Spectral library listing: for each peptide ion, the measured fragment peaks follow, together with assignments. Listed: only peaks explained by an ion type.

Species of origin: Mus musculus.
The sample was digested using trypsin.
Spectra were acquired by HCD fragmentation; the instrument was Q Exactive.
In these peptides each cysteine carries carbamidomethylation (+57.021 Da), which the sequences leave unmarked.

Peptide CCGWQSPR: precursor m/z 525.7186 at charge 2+
- 84.046 [5] (Imm-Q-17)
- 101.072 [5] (Imm-Q)
- 133.044 [42] (a1)
- 159.092 [6] (Imm-W)
- 175.120 [19] (y1)
- 255.146 [9] (y2-17)
- 272.172 [25] (y2)
- 293.075 [8] (a2)
- 321.069 [22] (b2)
- 359.203 [34] (y3)
- 378.091 [17] (b3)
- 487.261 [40] (y4)
- 673.342 [19] (y5)
- 730.365 [100] (y6)
Match probability: 0.99